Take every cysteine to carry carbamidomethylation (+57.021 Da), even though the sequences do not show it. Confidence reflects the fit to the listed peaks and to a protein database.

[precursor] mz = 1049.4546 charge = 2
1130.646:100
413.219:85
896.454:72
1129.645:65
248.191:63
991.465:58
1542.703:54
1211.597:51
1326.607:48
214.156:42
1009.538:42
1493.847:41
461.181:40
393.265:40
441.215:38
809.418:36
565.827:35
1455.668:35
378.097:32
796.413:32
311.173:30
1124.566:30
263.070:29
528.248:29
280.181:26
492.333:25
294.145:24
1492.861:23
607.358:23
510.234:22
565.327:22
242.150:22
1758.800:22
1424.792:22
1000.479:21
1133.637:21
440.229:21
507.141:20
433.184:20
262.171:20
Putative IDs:
1. QLS(+79.97)FSEDSDLSSDDVLEK(+4.03) - very strong, 98%
Modified residues: phosphorylation on S3 and a SILAC label on K18; Chemical formula: C84H129[2H]4N20O40P; Intensity explained: 40%; Bond coverage: 12 of 17; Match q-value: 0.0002; Observed mass: 2096.895 Da; Residues whose order the peaks leave open: Q1-L2, S3-F4, E6-D7, S12-D13, E17-K18
Annotated peaks:
214.16: a2+
242.15: b2+
262.17: y2-H2O+
280.18: y2+
311.17: b3-H3PO4+
393.27: y3+
492.33: y4+
607.36: y5+
809.42: y7+
896.45: y8+
1000.48: precursor-H3PO4++
1009.54: y9+
1124.57: y10+
1211.60: y11+
1455.67: y13+
1542.70: y14+
1758.80: y16-H3PO4+

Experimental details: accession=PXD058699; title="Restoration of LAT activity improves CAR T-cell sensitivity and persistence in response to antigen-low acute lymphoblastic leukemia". Organism: Homo sapiens. The sample: strain: Jurkat (CD22BBz CAR clone) co-incubated with NALM6; material: cells; time: 15 min co-incubation; extract: phosphopeptides (TiO2 and Fe-NTA enrichment); fraction: high pH fraction 11. Protein digestion was performed with trypsin. Which instrument and fragmentation? Q Exactive HF-X and HCD.